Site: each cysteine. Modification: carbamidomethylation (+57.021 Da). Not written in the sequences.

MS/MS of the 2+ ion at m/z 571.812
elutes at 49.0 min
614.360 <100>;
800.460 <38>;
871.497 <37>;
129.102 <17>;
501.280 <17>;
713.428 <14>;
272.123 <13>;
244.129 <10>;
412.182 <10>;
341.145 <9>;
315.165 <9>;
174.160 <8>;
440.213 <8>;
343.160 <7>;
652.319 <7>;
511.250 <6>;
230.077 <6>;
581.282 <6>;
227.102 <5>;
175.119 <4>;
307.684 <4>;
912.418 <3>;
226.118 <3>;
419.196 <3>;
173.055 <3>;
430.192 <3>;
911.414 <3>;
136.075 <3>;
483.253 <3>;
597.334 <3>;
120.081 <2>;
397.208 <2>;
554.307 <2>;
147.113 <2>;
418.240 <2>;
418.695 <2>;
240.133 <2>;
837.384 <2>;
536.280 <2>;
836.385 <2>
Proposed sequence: N(deam)GVASVPVATAR (prob. 0.98)
PTMs: deamidation on N1 | Explained intensity: 68% | Backbone bonds with an ion: 7 of 11 | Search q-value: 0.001 | Organism: Candida albicans
Assigned peaks:
m/z 175.12: y1 +R
m/z 418.24: y4 +ATA
m/z 614.36: y6 +PV
m/z 307.68: y6^2
m/z 713.43: y7 +V
m/z 800.46: y8 +S
m/z 871.50: y9 +A
m/z 173.06: b2 +N(deam)G
m/z 272.12: b3 +V
m/z 343.16: b4 +A
m/z 430.19: b5 +S
m/z 597.33: y6-NH3
m/z 412.18: b5-H2O
m/z 511.25: b6-H2O
m/z 244.13: a3
m/z 315.17: a4

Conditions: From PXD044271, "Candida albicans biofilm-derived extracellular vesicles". Sample: Candida albicans. Proteins were subjected to digestion with trypsin. The instrument used was Q Exactive HF.